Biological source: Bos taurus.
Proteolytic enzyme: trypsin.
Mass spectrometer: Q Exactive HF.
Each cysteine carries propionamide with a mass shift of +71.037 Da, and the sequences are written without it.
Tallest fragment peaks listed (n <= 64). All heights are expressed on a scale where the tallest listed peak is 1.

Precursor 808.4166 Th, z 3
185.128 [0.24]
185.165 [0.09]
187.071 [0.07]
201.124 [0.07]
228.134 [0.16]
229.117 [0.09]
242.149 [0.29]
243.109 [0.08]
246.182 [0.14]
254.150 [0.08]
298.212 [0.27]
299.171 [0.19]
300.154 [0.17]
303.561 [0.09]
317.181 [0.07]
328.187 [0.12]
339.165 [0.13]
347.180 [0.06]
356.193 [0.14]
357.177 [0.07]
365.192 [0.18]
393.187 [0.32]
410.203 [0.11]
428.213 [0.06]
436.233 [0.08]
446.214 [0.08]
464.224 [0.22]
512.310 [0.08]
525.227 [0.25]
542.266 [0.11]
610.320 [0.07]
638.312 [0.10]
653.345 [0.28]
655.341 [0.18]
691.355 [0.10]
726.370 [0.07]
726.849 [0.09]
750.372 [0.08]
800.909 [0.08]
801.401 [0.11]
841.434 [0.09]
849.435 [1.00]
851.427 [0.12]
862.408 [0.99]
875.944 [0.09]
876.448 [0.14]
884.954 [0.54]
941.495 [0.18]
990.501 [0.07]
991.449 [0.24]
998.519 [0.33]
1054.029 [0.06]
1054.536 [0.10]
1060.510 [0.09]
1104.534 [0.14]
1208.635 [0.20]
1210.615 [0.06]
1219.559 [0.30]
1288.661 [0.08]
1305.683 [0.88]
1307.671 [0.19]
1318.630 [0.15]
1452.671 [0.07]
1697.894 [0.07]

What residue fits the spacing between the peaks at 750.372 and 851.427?
A gap of 101.055 fits threonine (T), residue mass 101.048.

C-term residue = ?
K = lysine.

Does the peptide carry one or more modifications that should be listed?
Negative.

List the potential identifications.
ADLQNLAPGTHPPFITFNNEVK
Conf.: 0.99

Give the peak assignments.
  185.13 int. LA
  187.07 b2
  201.12 int. DL-CO
  228.13 int. NL
  229.12 int. DL
  242.15 int. LQ
  243.11 int. QN
  246.18 y2
  299.17 int. NLA
  300.15 b3
  356.19 int. LQN
  357.18 int. DLQ
  393.19 int. PGTH
  410.20 b4-H2O
  428.21 b4
  525.23 b5-NH3
  638.31 b6-NH3
  653.35 y11^2+
  655.34 b6
  726.37 b7
  750.37 y6
  800.91 y14^2+
  849.44 y15^2+
  851.43 y7
  875.94 y16-H2O^2+
  876.45 y16-NH3^2+
  884.95 y16^2+
  941.50 y17^2+
  998.52 y18^2+
  1054.03 y19-NH3^2+
  1054.54 y19-NH3^2+ isotope
  1208.64 y10
  1288.66 y11-NH3
  1305.68 y11

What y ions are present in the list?
y2, y6, y7, y10, y11, y14, y15, y16, y17 and y18.

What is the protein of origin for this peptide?
Chloride intracellular channel protein 4 (CLIC4, Q9XSA7), residues 64 to 85.